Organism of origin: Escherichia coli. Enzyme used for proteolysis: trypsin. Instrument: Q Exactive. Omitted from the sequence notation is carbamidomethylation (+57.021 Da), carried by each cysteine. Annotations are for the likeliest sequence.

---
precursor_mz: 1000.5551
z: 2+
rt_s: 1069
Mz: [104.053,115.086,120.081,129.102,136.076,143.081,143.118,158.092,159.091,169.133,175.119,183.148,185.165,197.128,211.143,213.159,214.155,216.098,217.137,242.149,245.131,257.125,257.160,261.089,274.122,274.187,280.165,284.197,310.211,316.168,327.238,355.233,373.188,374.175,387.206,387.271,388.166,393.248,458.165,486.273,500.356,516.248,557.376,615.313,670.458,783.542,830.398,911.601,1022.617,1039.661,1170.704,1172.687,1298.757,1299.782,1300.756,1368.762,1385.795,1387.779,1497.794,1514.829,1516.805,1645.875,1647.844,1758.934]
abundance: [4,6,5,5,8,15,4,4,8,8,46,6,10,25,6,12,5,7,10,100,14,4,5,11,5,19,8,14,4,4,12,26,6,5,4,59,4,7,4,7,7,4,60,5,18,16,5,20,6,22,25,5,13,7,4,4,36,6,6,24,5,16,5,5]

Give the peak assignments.
175.119,y1 +R
274.187,y2 +V
387.271,y3 +L
500.356,y4 +I
557.376,y5 +G
670.458,y6 +I
783.542,y7 +L
911.601,y8 +Q
1039.661,y9 +Q
1170.704,y10 +M
1298.757,y11 +Q
1385.795,y12 +S
1514.829,y13 +E
1645.875,y14 +M
143.081,b2 +AA
242.149,b3 +V
355.233,b4 +L
486.273,b5 +M
615.313,b6 +E
830.398,b8 +SQ
158.092,y1-17
257.160,y2-17
1368.762,y12-17
1497.794,y13-17
115.086,a2
214.155,a3
327.238,a4
185.165,int. VL-28
213.159,int. VL
216.098,int. SQ
217.137,int. LM-28
245.131,int. LM
257.125,int. QQ
261.089,int. ME
284.197,int. AVL
374.175,int. LME
388.166,int. QMQ
104.053,imm M

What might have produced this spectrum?
AAVLMESQMQQLIGILVR
Match confidence: confident

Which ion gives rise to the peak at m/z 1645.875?
Ion: y14. m/z: 1645.875. Corresponds to the last 14 residues (MESQMQQLIGILVR), charge 1+.